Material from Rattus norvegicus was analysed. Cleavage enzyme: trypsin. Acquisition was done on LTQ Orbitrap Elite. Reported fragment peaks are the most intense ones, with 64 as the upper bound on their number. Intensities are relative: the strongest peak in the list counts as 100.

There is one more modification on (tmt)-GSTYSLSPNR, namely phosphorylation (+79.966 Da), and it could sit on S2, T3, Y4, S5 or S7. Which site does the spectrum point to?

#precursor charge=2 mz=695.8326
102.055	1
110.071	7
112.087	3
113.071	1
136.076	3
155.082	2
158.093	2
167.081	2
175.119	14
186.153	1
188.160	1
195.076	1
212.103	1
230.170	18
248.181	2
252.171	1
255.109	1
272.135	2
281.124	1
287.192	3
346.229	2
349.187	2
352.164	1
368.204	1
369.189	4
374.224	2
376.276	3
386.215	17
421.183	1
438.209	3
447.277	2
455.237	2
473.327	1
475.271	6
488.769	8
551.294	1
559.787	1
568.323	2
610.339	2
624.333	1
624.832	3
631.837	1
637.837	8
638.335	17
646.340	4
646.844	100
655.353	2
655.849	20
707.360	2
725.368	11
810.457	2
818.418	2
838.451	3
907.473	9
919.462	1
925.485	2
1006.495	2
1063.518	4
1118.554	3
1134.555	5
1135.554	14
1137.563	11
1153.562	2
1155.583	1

For b5 at 725.368 and b6 at 838.451, S7 gives a match and placement on S5 gives none. The modification must be on S7, not on Y4, to fit b4 at 638.335, b5 at 725.368 and b6 at 838.451. The modification must be on S7, not on T3, to fit b3 at 475.271, b4 at 638.335 and b5 at 725.368. The modification is on S7: (tmt)-GSTYSLS(ph)PNR.

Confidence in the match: near certain
Fragment assignments: 646.84 [prec-H3PO4²⁺] | 230.17 [whole tag] | 638.34 [b4] | 386.22 [y3] | 175.12 [y1] | 725.37 [b5] | 907.47 [b7-H3PO4] | 475.27 [b3] | 369.19 [y3-NH3] | 287.19 [b1] | 136.08 [immonium Y] | 112.09 [immonium R-NH3] | 838.45 [b6] | 655.35 [y6-H3PO4] | 610.34 [a4] | 272.14 [y2-NH3] | 374.22 [b2] | 455.24 [y4-H3PO4] | 158.09 [y1-NH3] | 818.42 [y7-H3PO4] | 568.32 [y5-H3PO4] | 346.23 [a2] | 707.36 [b5-H2O] | 810.46 [a6] | 447.28 [a3] | 1006.50 [y9-H3PO4] | 368.20 [y3-H2O] | 919.46 [y8-H3PO4] | 212.10 [int. PN]